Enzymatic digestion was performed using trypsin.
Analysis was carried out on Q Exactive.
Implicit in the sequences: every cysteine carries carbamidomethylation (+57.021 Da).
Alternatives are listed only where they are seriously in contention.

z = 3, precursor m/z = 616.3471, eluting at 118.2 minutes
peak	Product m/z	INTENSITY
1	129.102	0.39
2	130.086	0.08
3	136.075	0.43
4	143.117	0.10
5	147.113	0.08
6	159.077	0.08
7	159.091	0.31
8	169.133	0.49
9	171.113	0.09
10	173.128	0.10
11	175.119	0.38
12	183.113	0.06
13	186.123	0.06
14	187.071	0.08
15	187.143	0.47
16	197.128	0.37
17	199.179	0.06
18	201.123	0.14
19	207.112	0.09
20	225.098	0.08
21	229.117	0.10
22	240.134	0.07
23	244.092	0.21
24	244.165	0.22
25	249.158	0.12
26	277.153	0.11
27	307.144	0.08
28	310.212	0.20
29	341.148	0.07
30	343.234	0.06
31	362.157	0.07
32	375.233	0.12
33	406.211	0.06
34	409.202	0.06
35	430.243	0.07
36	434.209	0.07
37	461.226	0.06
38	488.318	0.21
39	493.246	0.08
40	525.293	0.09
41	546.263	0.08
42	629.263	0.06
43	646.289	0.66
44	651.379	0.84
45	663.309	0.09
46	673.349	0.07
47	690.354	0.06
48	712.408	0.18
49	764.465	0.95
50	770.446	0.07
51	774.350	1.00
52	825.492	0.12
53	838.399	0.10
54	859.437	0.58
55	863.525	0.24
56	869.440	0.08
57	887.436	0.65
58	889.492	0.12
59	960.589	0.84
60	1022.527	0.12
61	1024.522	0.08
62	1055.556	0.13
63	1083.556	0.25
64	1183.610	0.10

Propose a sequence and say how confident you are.
* NYRPDQLPVLYIISR	strong, 90%

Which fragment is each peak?
ion	m/z
b6	774.350
y6	764.465
y5	651.379
y8	960.589
b5	646.289
b7	887.436
a7	859.437
internal PV-CO	169.133
immonium Y	136.075
y1	175.119
internal PV	197.128
b9	1083.556
y7	863.525
y4	488.318
internal DQ	244.092
internal LPV	310.212
internal IS	201.123
a9	1055.556
internal LY-CO	249.158
y3	375.233
internal LY	277.153
internal IS-CO	173.128
b3	434.209
b5-NH3	629.263
internal IS-H2O	183.113

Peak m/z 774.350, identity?
The signal at m/z 774.350 corresponds to b6, namely the first 6 residues (NYRPDQ), charge 1+.

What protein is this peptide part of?
FAF1 (MEDL_24155, A0A8S3RP21), residues 471 to 485.

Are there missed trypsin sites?
No missed cleavages.

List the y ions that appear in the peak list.
y1, y3, y4, y5, y6, y7 and y8.